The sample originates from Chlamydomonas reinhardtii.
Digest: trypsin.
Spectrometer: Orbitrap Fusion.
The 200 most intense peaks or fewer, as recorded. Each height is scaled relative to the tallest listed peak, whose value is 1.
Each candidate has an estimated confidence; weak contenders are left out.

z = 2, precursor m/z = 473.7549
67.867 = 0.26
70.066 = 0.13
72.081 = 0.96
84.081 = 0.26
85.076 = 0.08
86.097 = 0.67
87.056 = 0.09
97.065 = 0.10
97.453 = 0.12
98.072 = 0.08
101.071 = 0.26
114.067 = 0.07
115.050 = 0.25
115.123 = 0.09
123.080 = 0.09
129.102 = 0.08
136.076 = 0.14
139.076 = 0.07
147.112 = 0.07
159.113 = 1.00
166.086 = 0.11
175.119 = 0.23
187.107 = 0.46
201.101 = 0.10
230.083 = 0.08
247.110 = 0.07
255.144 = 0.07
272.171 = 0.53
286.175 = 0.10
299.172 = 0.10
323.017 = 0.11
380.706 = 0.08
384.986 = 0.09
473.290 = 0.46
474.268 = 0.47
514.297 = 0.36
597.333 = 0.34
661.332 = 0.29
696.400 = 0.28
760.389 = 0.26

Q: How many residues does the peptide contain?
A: 8 residues long.

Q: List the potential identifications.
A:
1) SVVM[Oxidation]LEPR | 99%

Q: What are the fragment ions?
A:
y1	175.119
y2	272.171
y4	514.297
y5	661.332
y6 2+	380.706
b2	187.107
b3	286.175
y2-NH3	255.144
y5-CH4SO	597.333
y6-CH4SO	696.400
a2	159.113
VM[Oxidation] internal	247.110
P immonium	70.066
V immonium	72.081
L/I immonium	86.097

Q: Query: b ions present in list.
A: b2 and b3.

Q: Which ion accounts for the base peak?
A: The peak at m/z 159.113 is a2: the first 2 residues (SV), charge 1+, minus CO.

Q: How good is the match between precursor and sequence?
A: The computed m/z is 473.7550; the error is therefore -0.1 ppm.

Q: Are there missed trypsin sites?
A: Missed sites: 0.